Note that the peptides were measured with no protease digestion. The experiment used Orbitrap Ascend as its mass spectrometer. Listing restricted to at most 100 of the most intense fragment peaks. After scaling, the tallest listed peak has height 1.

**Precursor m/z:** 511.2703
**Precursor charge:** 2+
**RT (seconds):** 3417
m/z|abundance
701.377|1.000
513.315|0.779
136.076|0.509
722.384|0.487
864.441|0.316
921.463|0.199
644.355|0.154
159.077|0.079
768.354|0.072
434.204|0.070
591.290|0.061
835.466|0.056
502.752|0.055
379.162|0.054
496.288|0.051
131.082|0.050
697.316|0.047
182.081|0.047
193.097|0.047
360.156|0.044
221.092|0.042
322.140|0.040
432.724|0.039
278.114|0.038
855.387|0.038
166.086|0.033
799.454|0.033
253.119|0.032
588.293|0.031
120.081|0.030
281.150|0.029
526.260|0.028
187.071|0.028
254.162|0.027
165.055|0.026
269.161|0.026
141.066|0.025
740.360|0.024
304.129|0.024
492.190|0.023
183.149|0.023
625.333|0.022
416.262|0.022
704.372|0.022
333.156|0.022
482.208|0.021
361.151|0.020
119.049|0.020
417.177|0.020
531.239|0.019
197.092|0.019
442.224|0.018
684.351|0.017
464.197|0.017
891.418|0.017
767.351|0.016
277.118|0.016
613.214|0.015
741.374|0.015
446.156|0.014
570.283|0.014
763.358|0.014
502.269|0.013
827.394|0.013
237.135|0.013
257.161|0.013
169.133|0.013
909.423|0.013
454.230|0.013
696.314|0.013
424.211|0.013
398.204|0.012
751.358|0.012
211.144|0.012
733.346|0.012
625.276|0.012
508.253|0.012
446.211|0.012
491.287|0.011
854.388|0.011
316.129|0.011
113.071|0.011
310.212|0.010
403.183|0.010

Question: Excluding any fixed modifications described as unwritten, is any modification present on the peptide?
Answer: Modifications to report: none.

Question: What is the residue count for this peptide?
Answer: The peptide is 9 residues long.

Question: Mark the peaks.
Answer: y6 at 722.38, a2 at 159.08, y7 at 835.47, prec-NH3^2 at 502.75, y4 at 526.26, b2 at 187.07, y2 at 269.16, y5 at 625.33, y6-H2O at 704.37, prec-H2O^2 at 502.27, y3 at 398.20, y4-H2O at 508.25

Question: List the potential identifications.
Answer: GEIPVQEHL [near certain]
Apparently also in the isolation window: RYSSMAASF (2+), giving y1 at 166.09, y2 at 253.12, b5 at 625.28, b6 at 696.31, b7 at 767.35, b8 at 854.39